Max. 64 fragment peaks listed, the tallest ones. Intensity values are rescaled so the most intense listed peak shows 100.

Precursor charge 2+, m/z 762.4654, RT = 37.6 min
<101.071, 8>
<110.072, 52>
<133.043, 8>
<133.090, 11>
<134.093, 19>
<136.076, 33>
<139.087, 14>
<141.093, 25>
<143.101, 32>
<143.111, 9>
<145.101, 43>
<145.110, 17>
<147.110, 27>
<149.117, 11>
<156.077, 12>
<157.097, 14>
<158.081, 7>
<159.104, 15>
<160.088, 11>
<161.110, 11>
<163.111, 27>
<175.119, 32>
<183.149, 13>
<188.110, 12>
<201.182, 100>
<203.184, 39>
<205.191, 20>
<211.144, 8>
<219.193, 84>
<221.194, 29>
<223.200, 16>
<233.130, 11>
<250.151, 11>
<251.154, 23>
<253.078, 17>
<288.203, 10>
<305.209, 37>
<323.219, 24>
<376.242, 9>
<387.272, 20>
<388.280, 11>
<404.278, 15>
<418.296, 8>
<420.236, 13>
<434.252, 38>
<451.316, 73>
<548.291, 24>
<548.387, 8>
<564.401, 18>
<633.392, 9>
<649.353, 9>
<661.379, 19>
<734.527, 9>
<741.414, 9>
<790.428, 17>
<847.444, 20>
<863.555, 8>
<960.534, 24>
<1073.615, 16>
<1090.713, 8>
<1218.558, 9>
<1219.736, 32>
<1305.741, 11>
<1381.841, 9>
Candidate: (itraq8)-ENIEGIIK(itraq8) [firm, 99%]
Formula: C54[13C]14H118N16[15N]2O20
Theoretical neutral mass: 1522.9180 Da
Precursor error: -1.2 ppm
Share of listed intensity explained: 20%
Bonds covered: 7 of 7
Measured neutral mass: 1522.916 Da
What each peak is: [(451.32, "y1+"), (564.40, "y2+"), (863.56, "y5+"), (434.25, "b1+"), (548.29, "b2+"), (661.38, "b3+"), (790.43, "b4+"), (847.44, "b5+"), (960.53, "b6+"), (1073.62, "b7+"), (633.39, "a3+")]

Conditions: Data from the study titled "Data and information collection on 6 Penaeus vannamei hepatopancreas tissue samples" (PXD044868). Sample organism: Penaeus vannamei. Recorded for this sample: material: hepatopancreas; treatment: white spot syndrome virus infection; time: 12 h post infection. enzyme=trypsin. The instrument used was Q Exactive HF.